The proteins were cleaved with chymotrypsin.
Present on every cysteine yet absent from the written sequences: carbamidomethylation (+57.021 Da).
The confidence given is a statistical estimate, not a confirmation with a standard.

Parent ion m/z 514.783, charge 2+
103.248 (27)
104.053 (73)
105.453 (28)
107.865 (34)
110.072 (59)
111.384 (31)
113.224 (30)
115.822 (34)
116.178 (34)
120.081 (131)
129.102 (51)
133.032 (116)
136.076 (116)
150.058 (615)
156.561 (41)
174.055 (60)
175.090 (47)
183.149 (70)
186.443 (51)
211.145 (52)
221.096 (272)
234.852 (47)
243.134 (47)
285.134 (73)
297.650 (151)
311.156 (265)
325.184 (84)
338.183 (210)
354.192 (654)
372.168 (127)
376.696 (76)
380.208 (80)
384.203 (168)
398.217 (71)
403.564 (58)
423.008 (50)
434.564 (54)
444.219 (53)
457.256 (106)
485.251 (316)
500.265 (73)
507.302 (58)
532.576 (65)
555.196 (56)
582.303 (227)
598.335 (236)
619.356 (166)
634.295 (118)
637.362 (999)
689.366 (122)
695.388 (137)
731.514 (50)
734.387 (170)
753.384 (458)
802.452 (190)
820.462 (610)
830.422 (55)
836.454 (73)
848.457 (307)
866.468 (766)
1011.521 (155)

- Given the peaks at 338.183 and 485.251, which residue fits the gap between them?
  For a gap of 147.068, the match is phenylalanine (F), with residue mass 147.068.

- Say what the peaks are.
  {"150.058": "y1 +M", "221.096": "y2 +A", "338.183": "b3 +ISH", "485.251": "b4 +F", "598.335": "b5 +L", "695.388": "b6 +P", "457.256": "a4", "372.168": "internal-SHF", "398.217": "internal-HFL", "104.053": "immonium M", "110.072": "immonium H", "120.081": "immonium F"}

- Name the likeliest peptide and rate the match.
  {"ISHFLPIAM": 0.99}

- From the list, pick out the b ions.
  b3, b4, b5 and b6.

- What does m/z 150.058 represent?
  That peak, m/z 150.058, is y1: the last residue (M), charge 1+.

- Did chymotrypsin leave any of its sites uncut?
  missed=1; after F4.